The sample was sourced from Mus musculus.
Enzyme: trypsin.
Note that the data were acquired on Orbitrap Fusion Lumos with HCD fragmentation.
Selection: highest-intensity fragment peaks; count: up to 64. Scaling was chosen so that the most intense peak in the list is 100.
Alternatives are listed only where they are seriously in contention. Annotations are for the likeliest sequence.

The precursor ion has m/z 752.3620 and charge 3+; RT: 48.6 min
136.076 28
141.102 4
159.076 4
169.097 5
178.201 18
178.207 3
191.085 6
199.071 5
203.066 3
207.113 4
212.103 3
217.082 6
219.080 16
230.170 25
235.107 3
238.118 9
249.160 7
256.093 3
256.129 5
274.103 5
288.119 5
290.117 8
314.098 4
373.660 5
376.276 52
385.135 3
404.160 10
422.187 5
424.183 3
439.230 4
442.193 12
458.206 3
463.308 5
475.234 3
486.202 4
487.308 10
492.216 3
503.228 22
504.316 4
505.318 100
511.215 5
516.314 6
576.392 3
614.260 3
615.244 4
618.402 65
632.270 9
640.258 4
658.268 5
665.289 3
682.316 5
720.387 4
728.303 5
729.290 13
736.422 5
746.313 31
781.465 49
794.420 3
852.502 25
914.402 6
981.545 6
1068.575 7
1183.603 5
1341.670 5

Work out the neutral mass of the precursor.
The m/z less the proton mass (1.00728), all multiplied by 3, is 2254.064 Da.

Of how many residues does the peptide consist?
Peptide length = 19 residues.

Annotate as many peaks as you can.
376.276 = y1+ +K[TMT6plex] | 505.318 = y2+ +E | 618.402 = y3+ +I | 781.465 = y4+ +Y | 852.502 = y5+ +A | 981.545 = y6+ +E | 1068.575 = y7+ +S | 1183.603 = y8+ +D | 1341.670 = y10+ +SA | 219.080 = b2+ +M[Oxidation]A | 290.117 = b3+ +A | 404.160 = b4+ +N | 503.228 = b5+ +V | 632.270 = b6+ +E | 746.313 = b7+ +N | 914.402 = b9+ +PA | 487.308 = y2-H2O+ | 439.230 = b5-CH4SO+ | 486.202 = b5-NH3+ | 614.260 = b6-H2O+ | 615.244 = b6-NH3+ | 682.316 = b7-CH4SO+ | 728.303 = b7-H2O+ | 729.290 = b7-NH3+ | 191.085 = a2+ | 475.234 = a5+ | 141.102 = int. PA-CO | 159.076 = int. AS | 169.097 = int. PA | 199.071 = int. SE-H2O | 203.066 = int. DS | 207.113 = int. AY-CO | 212.103 = int. NP | 217.082 = int. SE | 235.107 = int. AY | 238.118 = int. PAS-H2O | 256.093 = int. SAD-H2O | 256.129 = int. PAS | 274.103 = int. SAD | 288.119 = int. SEA | 442.193 = int. PASAD | 136.076 = imm(Y) | 230.170 = cleaved tag

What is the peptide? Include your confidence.
M[Oxidation]AANVENPASADSEAYIEK[TMT6plex]
Estimated probability: 99%

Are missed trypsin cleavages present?
None.

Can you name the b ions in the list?
b2, b3, b4, b5, b6, b7 and b9.

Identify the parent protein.
Kinesin family member 13B (Kif13b, A0A286YCV9), residues 1323 to 1341.

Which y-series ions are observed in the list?
y1, y2, y3, y4, y5, y6, y7, y8 and y10.